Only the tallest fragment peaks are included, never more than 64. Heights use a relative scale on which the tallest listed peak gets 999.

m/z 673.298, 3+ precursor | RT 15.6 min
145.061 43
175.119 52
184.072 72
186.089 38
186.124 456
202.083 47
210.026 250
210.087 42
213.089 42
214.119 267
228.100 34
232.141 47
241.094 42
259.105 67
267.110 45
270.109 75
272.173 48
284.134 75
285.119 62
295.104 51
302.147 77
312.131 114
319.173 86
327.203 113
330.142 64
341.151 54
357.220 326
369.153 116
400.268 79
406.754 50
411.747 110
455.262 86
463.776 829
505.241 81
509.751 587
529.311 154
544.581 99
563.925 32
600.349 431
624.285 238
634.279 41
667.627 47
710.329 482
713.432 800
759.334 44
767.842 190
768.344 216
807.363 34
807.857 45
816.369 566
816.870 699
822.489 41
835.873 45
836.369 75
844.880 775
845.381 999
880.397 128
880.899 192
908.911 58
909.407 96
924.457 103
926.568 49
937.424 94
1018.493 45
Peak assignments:
b(2) 145.061
y(1) 175.119
b(3)-H2O 184.072
int. GGA 186.089
b(3) 202.083
b(4)-H2O 241.094
b(4) 259.105
int. GPD 270.109
y(3)-NH3 302.147
b(5)-H2O 312.131
y(3) 319.173
b(5) 330.142
b(6)-H2O 369.153
y(5) 505.241
y(9)^2+ 509.751
y(12)^2+ 624.285
y(6) 634.279
prec-NH3^3+ 667.627
y(14)^2+ 710.329
y(15)-NH3^2+ 759.334
y(15)^2+ 767.842
y(15)^2+ 13C 768.344
y(16)-H2O^2+ 807.363
y(16)-NH3^2+ 807.857
y(16)^2+ 816.369
y(16)^2+ 13C 816.870
y(17)-H2O^2+ 835.873
y(17)-NH3^2+ 836.369
y(17)^2+ 844.880
y(17)^2+ 13C 845.381
y(18)^2+ 880.397
y(18)^2+ 13C 880.899
y(19)^2+ 908.911
y(19)^2+ 13C 909.407
y(20)^2+ 937.424
y(9) 1018.493
Sequence: GSGGAGPDATGGDVREEGEGSR - 99%
PTMs: none | Elemental formula: C77H124N28O36 | Matched intensity: 58% | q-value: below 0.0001 | Precursor neutral mass: 2016.872 Da

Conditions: The sample originates from Fusarium graminearum. The sample: extract: stress granule-enriched fraction. Digest: trypsin. Spectrometer: Q Exactive.